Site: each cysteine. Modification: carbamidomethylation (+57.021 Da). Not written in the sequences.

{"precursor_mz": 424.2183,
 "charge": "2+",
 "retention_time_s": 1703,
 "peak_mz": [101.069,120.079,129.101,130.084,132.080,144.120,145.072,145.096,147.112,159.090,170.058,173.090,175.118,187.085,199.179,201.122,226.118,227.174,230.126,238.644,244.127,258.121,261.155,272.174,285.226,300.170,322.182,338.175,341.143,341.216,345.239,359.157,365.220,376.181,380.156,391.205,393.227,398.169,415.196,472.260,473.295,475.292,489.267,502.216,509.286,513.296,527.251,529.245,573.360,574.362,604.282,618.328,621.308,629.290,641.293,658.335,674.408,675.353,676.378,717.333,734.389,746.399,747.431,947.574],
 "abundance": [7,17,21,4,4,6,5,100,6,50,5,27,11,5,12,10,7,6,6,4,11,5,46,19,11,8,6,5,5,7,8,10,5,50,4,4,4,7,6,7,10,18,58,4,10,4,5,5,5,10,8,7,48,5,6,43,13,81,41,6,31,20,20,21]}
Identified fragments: 145.096 -> a2; 675.353 -> y5; 489.267 -> y4; 376.181 -> y3; 159.090 -> imm. W; 261.155 -> y2; 173.090 -> b2; 129.101 -> y1-H2O; 272.174 -> internal WL-CO; 244.127 -> y2-NH3; 359.157 -> y3-NH3; 300.170 -> internal WL; 472.260 -> b4; 230.126 -> internal AW-CO; 147.112 -> y1; 415.196 -> internal WLD; 258.121 -> internal AW; 338.175 -> y5++; 130.084 -> y1-NH3
Hits: {"TAWLDNK": "98%"}
Molecular formula: C38H58N10O12; Intensity explained: 51%; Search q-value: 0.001; Residues the ladder does not order: T1-A2

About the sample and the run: Organism of origin: Drosophila melanogaster. The sample: strain: S2 cells; material: nuclear extract; extract: immunoprecipitation eluate. Peptides were produced with trypsin as the protease. These spectra were measured on Orbitrap Fusion Lumos.